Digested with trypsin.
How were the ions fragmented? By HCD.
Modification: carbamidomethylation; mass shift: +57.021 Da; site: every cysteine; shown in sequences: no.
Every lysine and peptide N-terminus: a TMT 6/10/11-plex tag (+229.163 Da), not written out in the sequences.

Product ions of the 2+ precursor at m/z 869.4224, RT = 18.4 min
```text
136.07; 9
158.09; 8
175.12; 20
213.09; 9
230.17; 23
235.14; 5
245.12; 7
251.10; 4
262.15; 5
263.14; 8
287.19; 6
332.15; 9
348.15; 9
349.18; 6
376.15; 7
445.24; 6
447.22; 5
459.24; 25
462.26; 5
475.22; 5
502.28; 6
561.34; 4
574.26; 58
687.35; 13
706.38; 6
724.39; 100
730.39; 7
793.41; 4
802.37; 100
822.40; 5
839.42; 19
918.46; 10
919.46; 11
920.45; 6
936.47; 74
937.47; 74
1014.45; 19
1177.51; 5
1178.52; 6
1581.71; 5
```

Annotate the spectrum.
{"y1+ +R": 175.12, "y2+ +S": 262.15, "y3+ +S": 349.18, "y4+ +L": 462.26, "y5+ +V": 561.34, "y6+ +Y": 724.39, "y7+ +N(deam)": 839.42, "y8+ +P": 936.47, "b1+ +G": 287.19, "b3+ +GD": 459.24, "b4+ +D": 574.26, "b5+ +L": 687.35, "b6+ +D": 802.37, "b8+ +PN(deam)": 1014.45, "b9+ +Y": 1177.51, "y1-NH3+": 158.09, "y2-NH3+": 245.12, "y3-NH3+": 332.15, "y4-NH3+": 445.24, "y6-H2O+": 706.38, "y7-NH3+": 822.40, "y8-H2O+": 918.46, "int(DP)": 213.09, "int(YV-CO)": 235.14, "int(YV)": 263.14, "int(PN(deam)Y)": 376.15, "int(PN(deam)YV)": 475.22, "Y immonium": 136.07, "cleaved tag": 230.17, "y8-H2O+ M+1": 919.46, "y8+ M+1": 937.47, "b9+ M+1": 1178.52}

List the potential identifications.
- GGDDLDPN(deam)YVLSSR, probability 0.99

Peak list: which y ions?
y1, y2, y3, y4, y5, y6, y7 and y8.

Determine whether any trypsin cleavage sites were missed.
Count: 0.

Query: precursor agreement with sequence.
theoretical_mz=869.4283; error=-6.8 ppm.